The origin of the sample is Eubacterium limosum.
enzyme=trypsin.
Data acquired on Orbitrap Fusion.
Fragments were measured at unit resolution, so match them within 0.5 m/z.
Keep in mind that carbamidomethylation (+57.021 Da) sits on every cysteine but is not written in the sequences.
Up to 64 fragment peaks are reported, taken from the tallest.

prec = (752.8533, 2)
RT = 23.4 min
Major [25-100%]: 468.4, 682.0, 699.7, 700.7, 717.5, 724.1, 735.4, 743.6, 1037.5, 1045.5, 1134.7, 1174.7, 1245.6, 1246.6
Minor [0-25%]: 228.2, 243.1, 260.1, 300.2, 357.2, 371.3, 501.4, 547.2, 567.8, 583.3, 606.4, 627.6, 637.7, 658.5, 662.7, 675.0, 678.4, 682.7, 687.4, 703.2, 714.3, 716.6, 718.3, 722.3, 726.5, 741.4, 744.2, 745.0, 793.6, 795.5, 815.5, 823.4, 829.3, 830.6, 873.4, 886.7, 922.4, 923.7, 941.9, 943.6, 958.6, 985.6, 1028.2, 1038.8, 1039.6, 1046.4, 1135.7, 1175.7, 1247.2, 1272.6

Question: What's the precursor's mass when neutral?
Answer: Mass (neutral) 1503.692 Da, computed as (m/z − 1.00728) × 2.

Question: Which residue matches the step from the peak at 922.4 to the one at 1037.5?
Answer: The peaks are 115.1 apart, matching aspartate (D) with residue mass 115.0.

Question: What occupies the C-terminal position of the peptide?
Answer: That is lysine (K).

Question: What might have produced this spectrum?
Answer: MKAESEFVDYASK
Confidence in the match: secure

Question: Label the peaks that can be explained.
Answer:
1245.6: y11
1037.5: b9
1246.6: y11 M+1
1045.5: y9
743.6: prec-H2O++
1174.7: y10
468.4: y4
687.4: y12++
829.3: y7
583.3: y5
958.6: y8
1046.4: y9 M+1
1175.7: y10 M+1
260.1: b2
547.2: b5
922.4: b8
658.5: b6-H2O
243.1: b2-NH3
678.4: y12-H2O++
823.4: b7

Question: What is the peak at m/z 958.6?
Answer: Ion y8 is the peak at m/z 958.6: the last 8 residues (EFVDYASK), charge 1+.